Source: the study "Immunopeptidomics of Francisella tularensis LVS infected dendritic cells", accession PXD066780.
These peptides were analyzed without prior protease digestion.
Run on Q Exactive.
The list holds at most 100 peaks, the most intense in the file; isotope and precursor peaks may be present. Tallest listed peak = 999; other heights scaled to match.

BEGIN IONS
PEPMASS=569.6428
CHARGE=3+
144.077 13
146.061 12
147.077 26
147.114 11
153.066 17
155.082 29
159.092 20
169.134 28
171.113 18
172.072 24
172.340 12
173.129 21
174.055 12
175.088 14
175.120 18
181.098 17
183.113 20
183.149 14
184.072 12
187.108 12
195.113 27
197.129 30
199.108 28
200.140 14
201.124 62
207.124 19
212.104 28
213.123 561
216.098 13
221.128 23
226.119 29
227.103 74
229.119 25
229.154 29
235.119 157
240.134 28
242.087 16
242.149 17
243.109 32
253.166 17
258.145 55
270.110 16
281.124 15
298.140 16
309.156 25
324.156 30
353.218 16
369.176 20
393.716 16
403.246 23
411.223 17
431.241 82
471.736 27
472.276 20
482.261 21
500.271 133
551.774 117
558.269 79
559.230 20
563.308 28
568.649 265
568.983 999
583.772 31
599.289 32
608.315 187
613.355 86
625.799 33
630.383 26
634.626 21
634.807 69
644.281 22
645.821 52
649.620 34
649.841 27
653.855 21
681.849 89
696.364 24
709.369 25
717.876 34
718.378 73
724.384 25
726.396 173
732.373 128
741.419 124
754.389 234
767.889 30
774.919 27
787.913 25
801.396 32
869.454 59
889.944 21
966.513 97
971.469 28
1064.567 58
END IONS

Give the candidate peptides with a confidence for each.
KEEILQPPEPHPVPP
Est. probability: 0.99

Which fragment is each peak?
213.123: y2, 869.454: y8, 966.513: y9, 258.145: b2, 500.271: b4, 613.355: b5, 741.419: b6, 1064.567: b9, 649.841: b11 2+, 195.113: y2-H2O, 754.389: y7-H2O, 240.134: b2-H2O, 369.176: b3-H2O, 482.261: b4-H2O, 724.384: b6-NH3, 411.223: b7-NH3 2+, 787.913: b14-NH3 2+, 472.276: a4, 324.156: int. PPE, 431.241: int. PHPV, 558.269: int. PPEPH

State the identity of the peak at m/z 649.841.
m/z 649.841 is due to b11 2+, that is, the first 11 residues (KEEILQPPEPH), charge 2+.

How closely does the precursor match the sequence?
The deviation from the calculated m/z of 569.6419 is +1.6 ppm.